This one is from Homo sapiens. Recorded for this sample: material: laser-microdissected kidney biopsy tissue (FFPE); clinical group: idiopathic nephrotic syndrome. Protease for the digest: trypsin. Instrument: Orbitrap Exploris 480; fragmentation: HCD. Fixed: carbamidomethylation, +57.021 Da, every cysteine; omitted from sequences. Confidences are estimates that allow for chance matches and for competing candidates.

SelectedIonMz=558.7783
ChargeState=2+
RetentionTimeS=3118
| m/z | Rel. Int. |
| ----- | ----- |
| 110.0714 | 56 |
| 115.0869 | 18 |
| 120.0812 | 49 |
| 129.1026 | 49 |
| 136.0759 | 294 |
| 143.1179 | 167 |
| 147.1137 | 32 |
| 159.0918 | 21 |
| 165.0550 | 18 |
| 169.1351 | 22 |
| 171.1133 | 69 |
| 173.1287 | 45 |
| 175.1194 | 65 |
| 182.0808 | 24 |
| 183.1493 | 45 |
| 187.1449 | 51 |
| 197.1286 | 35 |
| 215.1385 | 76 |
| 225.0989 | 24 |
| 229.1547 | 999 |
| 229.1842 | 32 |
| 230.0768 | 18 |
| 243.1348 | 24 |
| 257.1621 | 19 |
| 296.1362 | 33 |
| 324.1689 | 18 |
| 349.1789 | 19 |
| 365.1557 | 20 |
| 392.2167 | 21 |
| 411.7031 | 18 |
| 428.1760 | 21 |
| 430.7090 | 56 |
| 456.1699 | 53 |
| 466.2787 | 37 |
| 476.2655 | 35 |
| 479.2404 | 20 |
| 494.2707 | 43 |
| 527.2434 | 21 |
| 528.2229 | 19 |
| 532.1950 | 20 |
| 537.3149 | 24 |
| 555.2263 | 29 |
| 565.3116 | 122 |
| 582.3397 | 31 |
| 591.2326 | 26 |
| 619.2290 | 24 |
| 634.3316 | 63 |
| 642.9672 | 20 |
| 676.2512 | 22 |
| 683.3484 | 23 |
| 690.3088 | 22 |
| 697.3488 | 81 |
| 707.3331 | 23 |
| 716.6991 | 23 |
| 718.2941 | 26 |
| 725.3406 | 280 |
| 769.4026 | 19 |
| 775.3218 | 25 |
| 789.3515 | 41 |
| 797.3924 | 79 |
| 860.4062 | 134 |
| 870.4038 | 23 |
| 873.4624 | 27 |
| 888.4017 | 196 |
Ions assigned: 229.1547 (y2 +PL); 392.2167 (y3 +Y); 171.1133 (b2 +GL); 494.2707 (b5 +VSH); 565.3116 (b6 +A); 725.3406 (b7 +C); 888.4017 (b8 +Y); 476.2655 (b5-H2O); 707.3331 (b7-H2O); 870.4038 (b8-H2O); 143.1179 (a2); 466.2787 (a5); 537.3149 (a6); 697.3488 (a7); 860.4062 (a8); 225.0989 (int SH); 296.1362 (int SHA); 324.1689 (int VSH); 532.1950 (int HACY); 110.0714 (imm(H)); 136.0759 (imm(Y))
Likeliest peptide: GLVSHACYPL - 98%
Modifications: only the fixed ones | Molecular formula: C50H77N13O14S | Theoretical neutral mass: 1115.5434 Da | Share of listed intensity explained: 66% | Cleavages seen: 5 of 9 | Source protein: Tubulointerstitial nephritis antigen (TINAG, Q9UJW2) | Protein positions: 300-309 | Organism: Homo sapiens | Measured neutral mass: 1115.542 Da | Peptide ends: one end was not made by the enzyme | Residues the ladder does not order: G1-L2, V3-H5, P9-L10